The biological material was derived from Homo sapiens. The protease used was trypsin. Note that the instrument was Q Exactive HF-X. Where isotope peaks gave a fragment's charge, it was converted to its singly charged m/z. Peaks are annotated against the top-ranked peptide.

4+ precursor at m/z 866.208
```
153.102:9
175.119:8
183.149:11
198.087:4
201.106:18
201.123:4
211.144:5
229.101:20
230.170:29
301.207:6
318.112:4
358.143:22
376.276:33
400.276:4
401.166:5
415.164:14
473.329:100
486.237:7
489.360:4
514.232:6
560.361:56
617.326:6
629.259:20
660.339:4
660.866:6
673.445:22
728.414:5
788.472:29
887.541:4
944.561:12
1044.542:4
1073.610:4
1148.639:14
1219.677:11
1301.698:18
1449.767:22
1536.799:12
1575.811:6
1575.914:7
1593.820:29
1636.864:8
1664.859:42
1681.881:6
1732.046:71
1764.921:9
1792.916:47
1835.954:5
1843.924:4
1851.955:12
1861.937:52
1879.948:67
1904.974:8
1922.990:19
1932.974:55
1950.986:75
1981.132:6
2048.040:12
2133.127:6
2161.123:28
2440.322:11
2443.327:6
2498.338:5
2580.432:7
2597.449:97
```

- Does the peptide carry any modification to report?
  Yes, it carries a TMT 6/10/11-plex tag on the N-terminus, a TMT 6/10/11-plex tag on K6 and a TMT 6/10/11-plex tag on K27.

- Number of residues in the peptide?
  27 amino acid residues.

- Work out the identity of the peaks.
  internal-PL-CO	183.149
internal-PM-CO	201.106
internal-IS	201.123
internal-PL	211.144
internal-PM	229.101
tag ion	230.170
internal-MEG	318.112
internal-PME	358.143
y(1)	376.276
internal-EGVD	401.166
internal-PMEG	415.164
y(2)	473.329
internal-PMEGV	514.232
y(3)	560.361
internal-PMEGVD	629.259
b(4)	660.339
b(8)²⁺	660.866
y(4)	673.445
y(5)	788.472
y(6)	887.541
y(7)	944.561
y(26)³⁺	1044.542
y(8)	1073.610
b(6)	1148.639
b(7)	1219.677
y(10)	1301.698
b(9)	1449.767
b(10)	1536.799
b(11)-H2O	1575.811
b(11)	1593.820
a(12)	1636.864
b(12)	1664.859
a(13)	1764.921
b(13)	1792.916
a(14)	1851.955
b(14)-H2O	1861.937
b(14)	1879.948
a(15)	1922.990
b(15)-H2O	1932.974
b(15)	1950.986
b(16)	2048.040
a(17)	2133.127
b(17)	2161.123

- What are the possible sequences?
  (tmt)-TAEEMK(tmt)ATESGAQSAPLPMEGVDISPK(tmt) (near certain, 99%)

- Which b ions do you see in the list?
  b4, b6, b7, b8, b9, b10, b11, b12, b13, b14, b15, b16 and b17.

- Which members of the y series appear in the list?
  y1, y2, y3, y4, y5, y6, y7, y8, y10 and y26.

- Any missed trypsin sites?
  Cleavage did not occur after K6; the total is 1.